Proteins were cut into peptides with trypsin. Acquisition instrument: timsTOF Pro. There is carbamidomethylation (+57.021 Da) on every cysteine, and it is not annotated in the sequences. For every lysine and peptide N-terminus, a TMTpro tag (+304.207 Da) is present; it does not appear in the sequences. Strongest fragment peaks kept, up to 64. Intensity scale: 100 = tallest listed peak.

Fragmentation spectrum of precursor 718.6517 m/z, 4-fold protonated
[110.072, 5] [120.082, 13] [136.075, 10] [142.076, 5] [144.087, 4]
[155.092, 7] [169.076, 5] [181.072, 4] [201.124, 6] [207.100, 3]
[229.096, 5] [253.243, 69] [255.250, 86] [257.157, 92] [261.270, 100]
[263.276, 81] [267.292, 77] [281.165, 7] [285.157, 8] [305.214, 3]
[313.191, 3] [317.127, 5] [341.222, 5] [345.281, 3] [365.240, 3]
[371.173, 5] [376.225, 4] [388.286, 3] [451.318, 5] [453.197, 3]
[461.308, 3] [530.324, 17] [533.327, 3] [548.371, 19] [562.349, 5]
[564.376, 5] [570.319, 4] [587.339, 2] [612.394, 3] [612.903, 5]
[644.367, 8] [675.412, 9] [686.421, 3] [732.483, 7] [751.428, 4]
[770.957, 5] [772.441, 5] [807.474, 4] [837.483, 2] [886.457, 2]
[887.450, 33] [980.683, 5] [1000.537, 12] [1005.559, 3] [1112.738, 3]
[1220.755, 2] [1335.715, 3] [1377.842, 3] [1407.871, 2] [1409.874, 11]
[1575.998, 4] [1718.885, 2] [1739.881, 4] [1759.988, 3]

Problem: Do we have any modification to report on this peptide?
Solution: No reportable modification.

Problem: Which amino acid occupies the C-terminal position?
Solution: K, that is, lysine.

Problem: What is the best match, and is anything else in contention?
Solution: PQGGQDILSMMGQLMKPK
Assignment confidence: almost certain

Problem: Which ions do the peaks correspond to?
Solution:
y1: 451.318
y2: 548.371
y3: 980.683
y5²⁺: 612.903
y7: 1409.874
y8²⁺: 770.957
b2: 530.324
b3: 587.339
b4: 644.367
b6: 887.450
b7: 1000.537
b3-NH3: 570.319
tag ion: 305.214

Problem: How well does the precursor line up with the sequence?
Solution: Theory gives m/z 718.6573; the error is then -7.8 ppm.